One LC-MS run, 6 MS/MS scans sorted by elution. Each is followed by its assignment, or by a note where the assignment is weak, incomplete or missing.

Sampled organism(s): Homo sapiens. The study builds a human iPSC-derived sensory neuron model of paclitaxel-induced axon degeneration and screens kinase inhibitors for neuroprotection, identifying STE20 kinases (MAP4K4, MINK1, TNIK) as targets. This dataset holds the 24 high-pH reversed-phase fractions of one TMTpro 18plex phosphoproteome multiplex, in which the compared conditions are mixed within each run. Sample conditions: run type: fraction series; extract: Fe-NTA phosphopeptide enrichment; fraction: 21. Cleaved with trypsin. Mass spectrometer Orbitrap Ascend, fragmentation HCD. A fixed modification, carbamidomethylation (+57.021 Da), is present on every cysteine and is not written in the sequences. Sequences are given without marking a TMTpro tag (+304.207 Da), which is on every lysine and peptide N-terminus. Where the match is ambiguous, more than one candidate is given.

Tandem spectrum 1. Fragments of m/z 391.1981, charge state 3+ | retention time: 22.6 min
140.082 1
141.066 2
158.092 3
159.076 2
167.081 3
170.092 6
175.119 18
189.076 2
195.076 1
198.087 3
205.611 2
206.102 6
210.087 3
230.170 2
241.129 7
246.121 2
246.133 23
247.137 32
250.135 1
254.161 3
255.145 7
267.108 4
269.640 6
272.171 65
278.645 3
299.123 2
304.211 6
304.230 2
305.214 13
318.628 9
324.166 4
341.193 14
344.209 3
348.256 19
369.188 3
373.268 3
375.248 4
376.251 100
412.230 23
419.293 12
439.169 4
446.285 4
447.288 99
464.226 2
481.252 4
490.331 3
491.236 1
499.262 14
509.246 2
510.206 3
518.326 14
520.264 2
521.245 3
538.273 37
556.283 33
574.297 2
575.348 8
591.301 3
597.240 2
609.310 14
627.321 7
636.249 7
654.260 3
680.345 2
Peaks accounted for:
* 141.066 = int SA-H2O
* 158.092 = y1-NH3
* 159.076 = int SA
* 175.119 = y1
* 250.135 = y5-H3PO4^2
* 254.161 = y2-H2O
* 255.145 = y2-NH3
* 272.171 = y2
* 278.645 = y6-H3PO4^2
* 299.123 = y5^2
* 305.214 = whole tag
* 318.628 = y6-H2O^2
* 341.193 = y3-H3PO4
* 348.256 = a1
* 376.251 = b1
* 412.230 = y4-H3PO4
* 419.293 = a2
* 439.169 = y3
* 447.288 = b2
* 490.331 = a3
* 499.262 = y5-H3PO4
* 510.206 = y4
* 518.326 = b3
* 556.283 = y6-H3PO4
* 575.348 = b4
* 597.240 = y5
* 627.321 = y7-H3PO4
* 636.249 = y6-H2O
* 654.260 = y6
Ranked matches:
- AAAGSAS[Phospho]PR (confidence 0.99)
Calculated monoisotopic mass: 1170.5719 Da
Matched intensity: 71%
Bonds covered: 8 of 8
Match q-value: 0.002
Order taken from the database: none

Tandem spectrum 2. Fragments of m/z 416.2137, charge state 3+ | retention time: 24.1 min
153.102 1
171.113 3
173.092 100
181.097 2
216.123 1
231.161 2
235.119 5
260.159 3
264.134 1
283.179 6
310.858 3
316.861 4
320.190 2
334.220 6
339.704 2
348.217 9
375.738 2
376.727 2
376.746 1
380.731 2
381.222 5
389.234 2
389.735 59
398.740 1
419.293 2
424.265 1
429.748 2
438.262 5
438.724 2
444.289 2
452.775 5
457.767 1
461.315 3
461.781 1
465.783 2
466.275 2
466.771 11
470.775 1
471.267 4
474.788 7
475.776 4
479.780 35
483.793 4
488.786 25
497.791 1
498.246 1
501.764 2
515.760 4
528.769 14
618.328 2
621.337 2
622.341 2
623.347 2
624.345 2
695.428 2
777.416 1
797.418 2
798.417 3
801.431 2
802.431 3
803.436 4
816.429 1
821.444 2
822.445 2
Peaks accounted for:
* 173.092 = y2
* 231.161 = b1^2
* 235.119 = int PH
* 339.704 = b3-NH3^2
* 348.217 = b3^2
* 389.735 = b4-H3PO4^2
* 438.262 = b5-H3PO4^2
* 438.724 = b4^2
* 461.315 = b1
* 488.786 = b6-H3PO4^2
* 528.769 = b6-H2O^2
* 695.428 = b3
Ranked matches:
- RPHT[Phospho]PTPG (confidence 0.85)
Calculated monoisotopic mass: 1245.6192 Da
Matched intensity: 56%
Bonds covered: 4 of 7
Order taken from the database: P2-H3, P5-T6, P7-G8

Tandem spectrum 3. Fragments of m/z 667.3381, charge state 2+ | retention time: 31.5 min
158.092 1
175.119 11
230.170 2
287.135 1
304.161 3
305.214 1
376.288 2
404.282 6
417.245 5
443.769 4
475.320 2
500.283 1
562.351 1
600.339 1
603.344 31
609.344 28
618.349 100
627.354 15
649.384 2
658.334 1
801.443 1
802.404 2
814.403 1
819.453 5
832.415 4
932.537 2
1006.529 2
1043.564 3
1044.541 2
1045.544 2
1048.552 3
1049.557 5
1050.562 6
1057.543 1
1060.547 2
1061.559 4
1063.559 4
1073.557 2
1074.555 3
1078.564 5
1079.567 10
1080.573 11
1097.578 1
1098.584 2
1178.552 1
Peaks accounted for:
* 158.092 = y1-NH3
* 175.119 = y1
* 287.135 = y2-NH3
* 304.161 = y2
* 305.214 = whole tag
* 376.288 = a1
* 404.282 = b1
* 417.245 = y3
* 475.320 = b2
* 500.283 = y4-H3PO4
* 562.351 = b3
* 618.349 = prec-H3PO4^2
* 649.384 = b4
* 658.334 = prec-H2O^2
* 819.453 = b6-H3PO4
* 832.415 = y8-H3PO4
* 932.537 = b7-H3PO4
Ranked matches:
- VASSST[Phospho]IER (confidence 0.75)
- VASSS[Phospho]TIER (confidence 0.20)

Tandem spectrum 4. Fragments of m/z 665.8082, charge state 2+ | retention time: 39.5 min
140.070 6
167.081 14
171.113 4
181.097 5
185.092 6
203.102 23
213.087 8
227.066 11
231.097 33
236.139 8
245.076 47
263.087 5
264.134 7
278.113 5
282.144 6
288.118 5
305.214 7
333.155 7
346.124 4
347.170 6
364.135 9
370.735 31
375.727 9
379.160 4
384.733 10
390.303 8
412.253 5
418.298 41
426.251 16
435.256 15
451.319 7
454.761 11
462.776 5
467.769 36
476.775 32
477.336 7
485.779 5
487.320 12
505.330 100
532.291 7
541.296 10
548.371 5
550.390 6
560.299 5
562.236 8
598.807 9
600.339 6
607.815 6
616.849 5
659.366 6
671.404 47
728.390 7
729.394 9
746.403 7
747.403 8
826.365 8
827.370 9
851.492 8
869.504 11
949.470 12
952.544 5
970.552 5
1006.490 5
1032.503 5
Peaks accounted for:
* 245.076 = y2-H2O
* 263.087 = y2
* 305.214 = whole tag
* 346.124 = y3-H2O
* 364.135 = y3
* 390.303 = a1
* 418.298 = b1
* 477.336 = a2
* 487.320 = b2-H2O
* 505.330 = b2
* 562.236 = y5
* 671.404 = b4-H3PO4
* 869.504 = b6-H3PO4
* 949.470 = b6-H2O
* 970.552 = b7-H3PO4
Ranked matches:
- LSPS[Phospho]PTTED (confidence 0.99)
Calculated monoisotopic mass: 1329.6026 Da
Matched intensity: 40%
Bonds covered: 5 of 8
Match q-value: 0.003
Order taken from the database: P3-S4, P5-T6, E8-D9

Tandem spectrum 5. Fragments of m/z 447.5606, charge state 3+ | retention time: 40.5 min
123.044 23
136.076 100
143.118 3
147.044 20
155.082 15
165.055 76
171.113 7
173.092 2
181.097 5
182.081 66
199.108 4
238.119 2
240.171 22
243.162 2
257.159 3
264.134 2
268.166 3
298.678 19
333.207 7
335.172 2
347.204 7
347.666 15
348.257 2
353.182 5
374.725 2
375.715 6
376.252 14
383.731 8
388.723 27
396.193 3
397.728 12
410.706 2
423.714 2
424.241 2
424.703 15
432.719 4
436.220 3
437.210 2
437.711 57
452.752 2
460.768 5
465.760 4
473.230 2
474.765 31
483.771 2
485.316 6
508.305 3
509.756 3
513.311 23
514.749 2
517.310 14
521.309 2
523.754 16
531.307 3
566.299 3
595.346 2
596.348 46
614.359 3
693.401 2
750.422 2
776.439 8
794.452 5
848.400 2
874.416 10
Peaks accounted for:
* 136.076 = imm Y
* 143.118 = int GI-CO
* 155.082 = int PG
* 171.113 = int GI
* 181.097 = int PT-H2O
* 182.081 = y1
* 199.108 = int PT
* 257.159 = b2^2
* 268.166 = int PGI
* 298.678 = b3-H3PO4^2
* 347.204 = b4-H3PO4^2
* 347.666 = b3^2
* 348.257 = a1
* 353.182 = int PTPG
* 376.252 = b1
* 396.193 = b4^2
* 397.728 = b5-H3PO4^2
* 437.711 = b5-H2O^2
* 474.765 = b7-H3PO4^2
* 485.316 = a2
* 513.311 = b2
* 514.749 = b7-H2O^2
* 523.754 = b7^2
* 531.307 = b8-H3PO4^2
* 596.348 = b3-H3PO4
* 693.401 = b4-H3PO4
* 794.452 = b5-H3PO4
* 874.416 = b5-H2O
Ranked matches:
- AHT[Phospho]PTPGIY (confidence 0.90)
Calculated monoisotopic mass: 1339.6498 Da
Matched intensity: 63%
Bonds covered: 6 of 8
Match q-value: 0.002
Order taken from the database: T5-G7

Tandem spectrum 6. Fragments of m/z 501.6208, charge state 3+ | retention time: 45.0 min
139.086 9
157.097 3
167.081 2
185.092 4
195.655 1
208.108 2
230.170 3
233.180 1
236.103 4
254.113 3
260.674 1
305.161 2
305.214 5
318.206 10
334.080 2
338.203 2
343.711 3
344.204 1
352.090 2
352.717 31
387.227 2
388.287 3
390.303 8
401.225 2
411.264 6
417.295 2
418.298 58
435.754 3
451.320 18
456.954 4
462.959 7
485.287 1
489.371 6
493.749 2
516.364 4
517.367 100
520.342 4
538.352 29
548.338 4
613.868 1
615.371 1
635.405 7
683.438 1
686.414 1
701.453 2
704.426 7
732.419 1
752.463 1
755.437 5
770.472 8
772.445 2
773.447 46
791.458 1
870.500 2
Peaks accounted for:
* 157.097 = int PS-CO
* 167.081 = int PS-H2O
* 185.092 = int PS
* 260.674 = y2-H2O^2
* 305.214 = whole tag
* 318.206 = y3^2
* 334.080 = int PSS[Phospho]-H2O
* 352.090 = int PSS[Phospho]
* 352.717 = y4-H3PO4^2
* 390.303 = a1
* 418.298 = b1
* 451.320 = y1
* 489.371 = a2
* 493.749 = y6^2
* 517.367 = b2
* 520.342 = y2-H2O
* 538.352 = y2
* 635.405 = y3
* 683.438 = b4-H2O
* 701.453 = b4
* 704.426 = y4-H3PO4
* 770.472 = b5-H3PO4
* 791.458 = y5-H3PO4
Ranked matches:
- IVPSS[Phospho]PSK (confidence 0.99)
Calculated monoisotopic mass: 1501.8402 Da
Matched intensity: 71%
Bonds covered: 6 of 7
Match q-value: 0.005
Order taken from the database: P3-S4